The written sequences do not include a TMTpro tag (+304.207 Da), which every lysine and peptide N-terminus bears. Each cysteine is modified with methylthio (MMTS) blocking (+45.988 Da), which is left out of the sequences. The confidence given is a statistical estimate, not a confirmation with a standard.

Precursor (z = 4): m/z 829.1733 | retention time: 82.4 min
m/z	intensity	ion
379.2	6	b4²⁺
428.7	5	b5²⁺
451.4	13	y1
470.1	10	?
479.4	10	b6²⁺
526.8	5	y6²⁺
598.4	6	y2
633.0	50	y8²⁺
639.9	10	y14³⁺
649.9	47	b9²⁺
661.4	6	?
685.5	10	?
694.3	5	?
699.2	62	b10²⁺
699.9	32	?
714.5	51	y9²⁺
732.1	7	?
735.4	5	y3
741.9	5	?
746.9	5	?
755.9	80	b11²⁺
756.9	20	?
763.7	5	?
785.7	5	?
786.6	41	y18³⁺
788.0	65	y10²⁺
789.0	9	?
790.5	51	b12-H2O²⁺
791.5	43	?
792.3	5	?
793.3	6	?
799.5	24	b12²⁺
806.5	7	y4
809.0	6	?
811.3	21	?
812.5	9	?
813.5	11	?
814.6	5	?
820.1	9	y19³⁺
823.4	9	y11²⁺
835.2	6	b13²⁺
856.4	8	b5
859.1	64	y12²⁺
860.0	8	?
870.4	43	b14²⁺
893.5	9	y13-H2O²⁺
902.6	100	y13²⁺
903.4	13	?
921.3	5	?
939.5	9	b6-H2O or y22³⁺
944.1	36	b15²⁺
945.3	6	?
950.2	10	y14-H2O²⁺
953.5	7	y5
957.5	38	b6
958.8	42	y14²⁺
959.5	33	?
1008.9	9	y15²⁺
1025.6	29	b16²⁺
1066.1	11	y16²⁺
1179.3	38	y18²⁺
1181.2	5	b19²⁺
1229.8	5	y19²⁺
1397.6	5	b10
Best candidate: HGEEVTPEDVLSAAM[+15.9949]YPDVFAHFK
Est. probability: 99%
Calculated monoisotopic mass: 3312.6622 Da
Explained intensity: 78%
Cleavages seen: 18 of 23
From protein: Pyruvate carboxylase, mitochondrial (PC, P11498)

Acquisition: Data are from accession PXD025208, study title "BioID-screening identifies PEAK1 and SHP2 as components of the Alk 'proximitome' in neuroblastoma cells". In terms of species, the sample is from Homo sapiens. Streptavidin pull-down of biotinylated proteins, on-bead LysC/trypsin digestion, TMTpro 16-plex labelling, high-pH reversed-phase fractionation into 5 fractions; nanoLC C18 on Orbitrap Fusion Lumos, SPS-MS3 reporter quantitation. Sample conditions: strain: neuroblastoma cell line expressing inducible ALK-BirA*; material: cells; extract: streptavidin pull-down of biotinylated proteins. Proteolytic enzyme: trypsin. Spectra were recorded on Orbitrap Fusion Lumos using CID fragmentation. Fragment tolerance: 0.5 m/z.